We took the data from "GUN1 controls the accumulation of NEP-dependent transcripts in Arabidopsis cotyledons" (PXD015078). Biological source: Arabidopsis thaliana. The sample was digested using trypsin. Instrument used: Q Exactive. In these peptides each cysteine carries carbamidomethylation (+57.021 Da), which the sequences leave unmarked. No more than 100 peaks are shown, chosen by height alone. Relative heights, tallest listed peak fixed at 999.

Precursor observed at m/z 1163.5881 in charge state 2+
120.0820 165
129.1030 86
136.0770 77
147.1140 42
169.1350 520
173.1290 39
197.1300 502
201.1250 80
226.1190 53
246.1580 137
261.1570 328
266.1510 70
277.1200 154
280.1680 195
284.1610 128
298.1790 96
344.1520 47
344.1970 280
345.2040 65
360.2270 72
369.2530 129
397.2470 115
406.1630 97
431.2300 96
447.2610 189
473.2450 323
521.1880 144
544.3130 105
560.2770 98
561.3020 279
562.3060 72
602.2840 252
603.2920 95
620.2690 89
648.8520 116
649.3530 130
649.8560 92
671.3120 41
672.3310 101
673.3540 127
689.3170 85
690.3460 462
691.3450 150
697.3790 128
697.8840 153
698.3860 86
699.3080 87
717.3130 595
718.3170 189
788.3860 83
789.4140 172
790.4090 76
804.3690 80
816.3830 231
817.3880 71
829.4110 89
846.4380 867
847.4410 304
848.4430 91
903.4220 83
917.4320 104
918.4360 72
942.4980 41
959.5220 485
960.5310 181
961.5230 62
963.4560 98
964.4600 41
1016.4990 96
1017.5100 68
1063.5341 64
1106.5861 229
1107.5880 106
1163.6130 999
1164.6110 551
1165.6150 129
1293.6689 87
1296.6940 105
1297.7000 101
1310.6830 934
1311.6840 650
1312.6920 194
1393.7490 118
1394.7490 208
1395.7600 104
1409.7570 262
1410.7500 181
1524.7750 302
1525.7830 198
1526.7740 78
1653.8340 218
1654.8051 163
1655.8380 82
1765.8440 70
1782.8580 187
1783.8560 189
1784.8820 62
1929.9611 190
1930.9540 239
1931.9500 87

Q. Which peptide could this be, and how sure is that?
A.
1. LSPVFEEDVFGFLGVENSVNK - 99%

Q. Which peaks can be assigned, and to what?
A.
y1	147.1140
y2	261.1570
y3	360.2270
y4	447.2610
y5	561.3020
y6	690.3460
y7	789.4140
y8	846.4380
y9	959.5220
y10	1106.5861
y12	1310.6830
y13	1409.7570
y14	1524.7750
y15	1653.8340
y16	1782.8580
y19²⁺	1063.5341
b2	201.1250
b3	298.1790
b4	397.2470
b5	544.3130
b6	673.3540
b8	917.4320
b9	1016.4990
y1-H2O	129.1030
y6-H2O	672.3310
y8-NH3	829.4110
y9-NH3	942.4980
y12-NH3	1293.6689
y16-NH3	1765.8440
b3-H2O	280.1680
a2	173.1290
a4	369.2530
internal-PV-CO	169.1350
internal-PV	197.1300
internal-SPV-H2O	266.1510
internal-FE	277.1200
internal-SPV	284.1610
internal-PVF	344.1970
internal-FEE	406.1630
internal-SPVF	431.2300
internal-PVFE	473.2450
internal-FEED	521.1880
internal-PVFEE	602.2840
internal-PVFEED	717.3130
imm F	120.0820
internal-PVF isotope	345.2040
y5 isotope	562.3060
internal-PVFEE isotope	603.2920
y6 isotope	691.3450
internal-PVFEED isotope	718.3170
y8 isotope	847.4410
y8 2nd isotope	848.4430
b8 isotope	918.4360
y9 isotope	960.5310
b9 isotope	1017.5100
y10 isotope	1107.5880
y12 isotope	1311.6840
y12 2nd isotope	1312.6920
y13 isotope	1410.7500
y14 isotope	1525.7830
y14 2nd isotope	1526.7740
y16 isotope	1783.8560

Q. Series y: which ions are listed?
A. y1, y2, y3, y4, y5, y6, y7, y8, y9, y10, y12, y13, y14, y15, y16 and y19.